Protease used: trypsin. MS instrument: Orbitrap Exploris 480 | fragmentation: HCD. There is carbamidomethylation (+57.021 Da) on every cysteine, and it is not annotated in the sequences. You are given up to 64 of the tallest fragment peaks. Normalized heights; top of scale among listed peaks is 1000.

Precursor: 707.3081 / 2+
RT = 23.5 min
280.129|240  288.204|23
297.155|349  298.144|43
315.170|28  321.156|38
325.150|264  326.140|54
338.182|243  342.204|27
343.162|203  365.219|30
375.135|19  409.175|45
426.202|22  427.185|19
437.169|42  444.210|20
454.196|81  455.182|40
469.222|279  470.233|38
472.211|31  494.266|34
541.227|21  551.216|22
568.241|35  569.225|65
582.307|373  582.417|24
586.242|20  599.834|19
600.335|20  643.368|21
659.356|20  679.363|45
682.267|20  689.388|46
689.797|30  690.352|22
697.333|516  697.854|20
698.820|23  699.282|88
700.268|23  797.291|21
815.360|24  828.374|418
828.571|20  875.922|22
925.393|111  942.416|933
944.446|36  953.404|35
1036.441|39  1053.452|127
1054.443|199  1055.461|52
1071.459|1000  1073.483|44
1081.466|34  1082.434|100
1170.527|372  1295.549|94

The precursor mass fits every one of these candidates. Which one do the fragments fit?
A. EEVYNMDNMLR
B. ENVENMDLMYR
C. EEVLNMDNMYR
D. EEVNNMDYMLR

Candidate B. Series b and y, matched ions: 1 for A, 10 for B, 2 for C and 7 for D.

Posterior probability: 99%
Peak identities:
y2+: 338.182
y3+: 469.222
y4+: 582.307
y5+: 697.333
y6+: 828.374
y7+: 942.416
y8+: 1071.459
y9+: 1170.527
b3+: 343.162
b5+: 586.242
y2-NH3+: 321.156
y7-NH3+: 925.393
y8-H2O+: 1053.452
b3-H2O+: 325.150
b4-H2O+: 454.196
b5-H2O+: 568.241
b5-NH3+: 569.225
b6-H2O+: 699.282
a3+: 315.170
internal-ENM: 375.135